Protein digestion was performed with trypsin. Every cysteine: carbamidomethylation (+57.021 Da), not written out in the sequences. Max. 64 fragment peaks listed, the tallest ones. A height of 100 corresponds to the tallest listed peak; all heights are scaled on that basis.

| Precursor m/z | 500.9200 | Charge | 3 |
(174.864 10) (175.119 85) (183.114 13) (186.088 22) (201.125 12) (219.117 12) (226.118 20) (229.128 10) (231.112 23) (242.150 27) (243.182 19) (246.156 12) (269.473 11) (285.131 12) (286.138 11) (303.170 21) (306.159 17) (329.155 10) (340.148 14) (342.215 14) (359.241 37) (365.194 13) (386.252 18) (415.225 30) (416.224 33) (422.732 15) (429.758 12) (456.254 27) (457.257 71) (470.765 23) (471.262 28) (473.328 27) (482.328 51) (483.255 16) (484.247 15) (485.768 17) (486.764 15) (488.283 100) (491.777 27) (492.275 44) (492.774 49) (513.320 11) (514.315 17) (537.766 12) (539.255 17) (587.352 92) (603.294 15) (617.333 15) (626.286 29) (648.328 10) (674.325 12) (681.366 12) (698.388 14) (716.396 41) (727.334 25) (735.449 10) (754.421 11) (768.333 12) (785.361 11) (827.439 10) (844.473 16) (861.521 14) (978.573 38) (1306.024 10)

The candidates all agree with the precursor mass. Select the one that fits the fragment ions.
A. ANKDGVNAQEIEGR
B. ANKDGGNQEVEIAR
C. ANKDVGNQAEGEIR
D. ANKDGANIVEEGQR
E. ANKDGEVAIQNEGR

B
Matches among the b and y ions: 2 for A, 10 for B, 2 for C, 2 for D and 3 for E.

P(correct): 0.99
Annotated peaks: 488.28 y4, 587.35 y5, 175.12 y1, 716.40 y6, 359.24 y3, 471.26 y4-NH3, 186.09 b2, 422.73 y7++, 698.39 y6-H2O, 342.22 y3-NH3, 768.33 b8-NH3, 246.16 y2, 785.36 b8, 229.13 y2-NH3, 329.16 b7++